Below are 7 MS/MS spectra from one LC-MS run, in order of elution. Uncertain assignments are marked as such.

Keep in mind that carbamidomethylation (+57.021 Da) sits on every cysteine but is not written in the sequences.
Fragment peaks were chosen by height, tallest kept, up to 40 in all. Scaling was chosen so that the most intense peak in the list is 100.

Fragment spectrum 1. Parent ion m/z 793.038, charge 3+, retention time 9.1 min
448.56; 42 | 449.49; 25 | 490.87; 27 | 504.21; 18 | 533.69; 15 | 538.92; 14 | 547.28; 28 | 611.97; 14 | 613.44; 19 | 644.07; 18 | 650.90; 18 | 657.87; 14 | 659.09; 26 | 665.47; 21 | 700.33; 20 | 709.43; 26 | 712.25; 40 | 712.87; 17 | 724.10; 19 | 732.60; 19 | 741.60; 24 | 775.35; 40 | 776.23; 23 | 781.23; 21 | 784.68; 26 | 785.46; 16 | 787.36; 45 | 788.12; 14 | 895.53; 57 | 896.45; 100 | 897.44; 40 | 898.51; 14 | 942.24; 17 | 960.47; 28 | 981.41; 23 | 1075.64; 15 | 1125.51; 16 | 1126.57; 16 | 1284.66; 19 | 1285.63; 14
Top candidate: EKVHENENIGTTEPGEHQ(+0.98)EAK (65%)
Measured neutral mass: 2376.092 Da
Marked peaks: 613.44 (y5+), 896.45 (y8+), 1126.57 (y10+), 1284.66 (y12+), 490.87 (b8++), 547.28 (b9++), 741.60 (b13++), 1075.64 (b9-H2O+), 732.60 (b13-H2O++), 709.43 (a6+), 787.36 (prec-H2O+++), 897.44 (y8+ isotope), 1285.63 (y12+ isotope)

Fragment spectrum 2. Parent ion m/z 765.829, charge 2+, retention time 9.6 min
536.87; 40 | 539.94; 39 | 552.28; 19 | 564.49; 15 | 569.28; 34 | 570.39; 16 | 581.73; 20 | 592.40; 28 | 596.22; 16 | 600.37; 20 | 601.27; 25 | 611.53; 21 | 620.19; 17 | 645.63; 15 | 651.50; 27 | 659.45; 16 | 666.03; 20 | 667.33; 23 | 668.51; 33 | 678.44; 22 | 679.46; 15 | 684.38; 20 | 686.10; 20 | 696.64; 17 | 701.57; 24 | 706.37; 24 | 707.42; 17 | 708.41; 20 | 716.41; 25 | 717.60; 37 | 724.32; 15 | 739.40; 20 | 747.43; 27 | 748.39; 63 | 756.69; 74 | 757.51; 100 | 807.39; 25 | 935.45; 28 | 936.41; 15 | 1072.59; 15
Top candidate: EAEEHQETQ(+0.98)CLR (90%)
Protein: Retinoic acid receptor responder protein 2 (RARRES2, Q99969); Protein's organism: Homo sapiens; Measured neutral mass: 1529.643 Da
Marked peaks: 678.44 (y5+), 807.39 (y6+), 935.45 (y7+), 1072.59 (y8+), 536.87 (y8++), 601.27 (y9++), 666.03 (y10++), 701.57 (y11++), 596.22 (b5+), 724.32 (b6+), 706.37 (b6-H2O+), 756.69 (prec-H2O++)

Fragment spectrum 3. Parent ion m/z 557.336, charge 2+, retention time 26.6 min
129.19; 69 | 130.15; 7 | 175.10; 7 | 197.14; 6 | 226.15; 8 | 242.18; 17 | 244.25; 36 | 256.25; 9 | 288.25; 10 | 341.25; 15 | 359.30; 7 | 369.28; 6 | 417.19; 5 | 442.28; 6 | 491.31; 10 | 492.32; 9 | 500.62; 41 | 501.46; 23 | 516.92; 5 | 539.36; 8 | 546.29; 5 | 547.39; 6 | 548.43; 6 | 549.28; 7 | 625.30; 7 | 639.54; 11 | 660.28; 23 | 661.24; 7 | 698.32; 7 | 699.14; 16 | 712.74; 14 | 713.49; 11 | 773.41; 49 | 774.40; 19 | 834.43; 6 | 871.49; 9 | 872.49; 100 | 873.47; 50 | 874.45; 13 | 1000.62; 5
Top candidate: IKVLNQ(+0.98)ELR (95%)
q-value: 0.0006; Protein: Apolipoprotein D (APOD, P05090); Protein's organism: Homo sapiens; Measured neutral mass: 1112.657 Da
Marked peaks: 175.10 (y1+), 288.25 (y2+), 417.19 (y3+), 546.29 (y4+), 660.28 (y5+), 773.41 (y6+), 872.49 (y7+), 1000.62 (y8+), 500.62 (y8++), 242.18 (b2+), 341.25 (b3+), 548.43 (prec-H2O++), 661.24 (y5+ isotope), 774.40 (y6+ isotope), 873.47 (y7+ isotope)

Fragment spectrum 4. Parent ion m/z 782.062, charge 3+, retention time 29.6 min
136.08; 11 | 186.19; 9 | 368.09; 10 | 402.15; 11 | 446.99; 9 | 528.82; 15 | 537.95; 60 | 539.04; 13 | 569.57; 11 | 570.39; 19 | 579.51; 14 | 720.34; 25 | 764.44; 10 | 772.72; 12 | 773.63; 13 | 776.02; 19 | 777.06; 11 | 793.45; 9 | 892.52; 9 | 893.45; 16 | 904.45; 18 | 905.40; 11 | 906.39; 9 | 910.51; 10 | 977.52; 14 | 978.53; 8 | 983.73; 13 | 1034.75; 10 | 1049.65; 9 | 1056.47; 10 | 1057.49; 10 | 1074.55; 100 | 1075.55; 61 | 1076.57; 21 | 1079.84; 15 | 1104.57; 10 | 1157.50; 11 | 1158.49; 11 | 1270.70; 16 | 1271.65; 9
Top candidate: GQPREPQ(+0.98)VYTLPPSREEMTK (25%); or GQ(+0.98)PREPQVYTLPPSREEMTK (15%)
Measured neutral mass: 2343.164 Da
Marked peaks (first sequence): 793.45 (y6+), 977.52 (y8+), 1074.55 (y9+), 537.95 (y9++), 776.02 (y13++), 720.34 (y18+++), 186.19 (b2+), 893.45 (b8+), 1056.47 (b9+), 528.82 (b9++), 1157.50 (b10+), 579.51 (b10++), 1270.70 (b11+), 983.73 (b17++), 1057.49 (y9-NH3+), 570.39 (b10-H2O++ or b15+++), 136.08 (immonium Y), 978.53 (y8+ isotope), 1075.55 (y9+ isotope), 1271.65 (b11+ isotope)

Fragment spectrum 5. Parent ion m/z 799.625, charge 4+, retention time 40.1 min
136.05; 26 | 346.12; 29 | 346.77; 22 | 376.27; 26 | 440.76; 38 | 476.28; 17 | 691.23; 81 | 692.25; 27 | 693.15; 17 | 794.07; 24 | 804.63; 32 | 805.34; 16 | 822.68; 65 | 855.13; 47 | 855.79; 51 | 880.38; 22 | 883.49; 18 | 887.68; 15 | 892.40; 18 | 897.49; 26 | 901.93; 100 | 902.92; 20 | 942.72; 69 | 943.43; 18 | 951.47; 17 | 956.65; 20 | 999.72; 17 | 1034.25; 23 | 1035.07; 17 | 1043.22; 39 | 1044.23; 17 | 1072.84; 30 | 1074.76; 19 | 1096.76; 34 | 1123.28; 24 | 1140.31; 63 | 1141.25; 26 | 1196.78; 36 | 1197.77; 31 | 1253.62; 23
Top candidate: RHQEAQ(+0.98)EACSSQGLILHGSGMLLPCGSDR (45%); or RHQ(+0.98)EAQEACSSQGLILHGSGMLLPCGSDR (35%)
Measured neutral mass: 3194.471 Da
Marked peaks (first sequence): 691.23 (y6+), 346.12 (y6++), 804.63 (y7+), 892.40 (y17++), 999.72 (y19++), 1043.22 (y20++), 1123.28 (y21++), 376.27 (b6++), 880.38 (b7+), 440.76 (b7++), 951.47 (b8+), 476.28 (b8++), 1074.76 (b20++), 1140.31 (b21++), 1196.78 (b22++), 1034.25 (y20-H2O++), 692.25 (y6+ isotope)

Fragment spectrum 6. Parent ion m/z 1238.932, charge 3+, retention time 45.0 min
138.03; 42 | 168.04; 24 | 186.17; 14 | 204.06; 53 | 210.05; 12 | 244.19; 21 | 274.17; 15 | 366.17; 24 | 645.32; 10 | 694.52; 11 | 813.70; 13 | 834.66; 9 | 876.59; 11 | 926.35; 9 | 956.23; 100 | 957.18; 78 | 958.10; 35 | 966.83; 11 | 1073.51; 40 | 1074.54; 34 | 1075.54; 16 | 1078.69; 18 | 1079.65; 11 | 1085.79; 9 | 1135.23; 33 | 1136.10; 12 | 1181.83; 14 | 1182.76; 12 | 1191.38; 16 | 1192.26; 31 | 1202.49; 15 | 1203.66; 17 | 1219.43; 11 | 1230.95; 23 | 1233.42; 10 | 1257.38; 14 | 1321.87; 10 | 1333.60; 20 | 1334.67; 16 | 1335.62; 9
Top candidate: TGLEAISN(+0.98)HKETEEKTVSEALLMEPTDDGNTTPR (40%); or TGLEAISNHKETEEKTVSEALLMEPTDDGNTTPR with an M+1 precursor (10%)
Measured neutral mass: 3713.774 Da
Marked peaks (first sequence): 645.32 (y6+), 1073.51 (y10+), 1202.49 (y11+), 1333.60 (y12+), 1181.83 (b11+), 1078.69 (b20++), 1135.23 (b21++), 1257.38 (b23++), 1321.87 (b24++), 244.19 (a3+), 1074.54 (y10+ isotope), 1182.76 (b11+ isotope), 1334.67 (y12+ isotope)

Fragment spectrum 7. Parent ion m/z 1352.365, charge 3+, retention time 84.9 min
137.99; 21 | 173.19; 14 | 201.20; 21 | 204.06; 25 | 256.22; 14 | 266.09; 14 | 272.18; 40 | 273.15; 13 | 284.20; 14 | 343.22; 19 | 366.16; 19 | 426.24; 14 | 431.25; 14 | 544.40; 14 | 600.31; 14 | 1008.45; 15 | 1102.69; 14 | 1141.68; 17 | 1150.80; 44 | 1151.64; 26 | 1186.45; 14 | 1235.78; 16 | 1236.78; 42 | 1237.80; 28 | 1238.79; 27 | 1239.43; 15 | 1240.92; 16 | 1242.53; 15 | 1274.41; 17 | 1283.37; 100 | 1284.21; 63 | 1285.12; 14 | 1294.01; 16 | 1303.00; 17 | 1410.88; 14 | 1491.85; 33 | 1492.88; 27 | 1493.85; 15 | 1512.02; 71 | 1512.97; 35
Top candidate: ALAAVLLQ(+0.98)ALDRPASPPAPSGSQQGPEEEAAEALLTETVR (10%); or ALAAVLLQALDRPASPPAPSGSQQ(+0.98)GPEEEAAEALLTETVR (10%); or ALAAVLLQALDRPASPPAPSGSQ(+0.98)QGPEEEAAEALLTETVR (5%)
Measured neutral mass: 4054.073 Da
Marked peaks (first sequence): 137.99 (y2++), 1102.69 (y10+), 256.22 (b3+), 426.24 (b5+), 1236.78 (b12+), 1491.85 (b15+), 1239.43 (b26-H2O++), 1237.80 (b12+ isotope), 1492.88 (b15+ isotope)

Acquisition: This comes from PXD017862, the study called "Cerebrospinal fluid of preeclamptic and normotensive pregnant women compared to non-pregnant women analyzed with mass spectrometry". In terms of species, the sample is from Homo sapiens. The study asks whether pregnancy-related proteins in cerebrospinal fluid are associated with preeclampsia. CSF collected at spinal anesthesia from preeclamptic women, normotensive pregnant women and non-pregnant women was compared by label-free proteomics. CSF (1 mL) taken before anesthetic administration, centrifuged within one hour, stored at -80 °C; label-free LC-MS/MS on an Orbitrap Fusion Lumos. Sample conditions: material: cerebrospinal fluid. Digestion of the proteins employed trypsin. The spectra come from Orbitrap Fusion Lumos, and fragmentation was by HCD. Fragment tolerance: 0.5 m/z.